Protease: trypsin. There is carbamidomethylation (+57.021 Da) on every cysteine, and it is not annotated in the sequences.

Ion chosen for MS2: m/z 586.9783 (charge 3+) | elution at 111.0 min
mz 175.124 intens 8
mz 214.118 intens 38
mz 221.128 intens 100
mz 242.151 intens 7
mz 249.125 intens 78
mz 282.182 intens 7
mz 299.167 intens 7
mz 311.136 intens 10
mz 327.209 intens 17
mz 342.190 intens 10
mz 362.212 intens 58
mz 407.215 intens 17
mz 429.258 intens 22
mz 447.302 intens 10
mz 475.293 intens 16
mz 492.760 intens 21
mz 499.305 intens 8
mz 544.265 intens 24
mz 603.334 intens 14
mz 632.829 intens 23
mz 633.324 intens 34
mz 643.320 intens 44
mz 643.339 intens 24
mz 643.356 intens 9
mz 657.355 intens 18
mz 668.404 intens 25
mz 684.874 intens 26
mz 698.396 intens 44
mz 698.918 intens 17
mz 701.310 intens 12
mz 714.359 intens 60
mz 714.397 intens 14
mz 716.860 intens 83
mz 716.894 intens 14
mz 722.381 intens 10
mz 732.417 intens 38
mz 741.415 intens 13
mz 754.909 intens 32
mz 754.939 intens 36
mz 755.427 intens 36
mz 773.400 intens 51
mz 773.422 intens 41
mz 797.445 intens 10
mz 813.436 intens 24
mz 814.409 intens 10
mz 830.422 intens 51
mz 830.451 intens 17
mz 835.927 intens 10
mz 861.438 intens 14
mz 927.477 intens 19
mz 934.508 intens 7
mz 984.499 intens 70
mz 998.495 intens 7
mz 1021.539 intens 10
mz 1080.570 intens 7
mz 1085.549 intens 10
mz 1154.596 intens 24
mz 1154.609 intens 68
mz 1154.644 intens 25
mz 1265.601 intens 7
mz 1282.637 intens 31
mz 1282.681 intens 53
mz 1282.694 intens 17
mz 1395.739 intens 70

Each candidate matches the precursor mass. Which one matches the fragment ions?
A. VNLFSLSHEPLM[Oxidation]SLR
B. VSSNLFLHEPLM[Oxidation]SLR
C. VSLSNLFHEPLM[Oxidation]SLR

Option A: VNLFSLSHEPLM[Oxidation]SLR.

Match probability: 99%
What each peak is:
m/z 716.86: y12++
m/z 830.42: y14++
m/z 773.40: y13++
m/z 214.12: b2+
m/z 732.42: y6+
m/z 668.40: y6-CH4SO+
m/z 643.34: y11++
m/z 544.27: b5-NH3+
m/z 657.36: b6-NH3+
m/z 327.21: b3+
m/z 714.40: y6-H2O+
m/z 861.44: y7+
m/z 797.45: y7-CH4SO+
m/z 1021.54: y9-CH4SO+
m/z 1085.55: y9+
m/z 998.50: y8+
m/z 934.51: y8-CH4SO+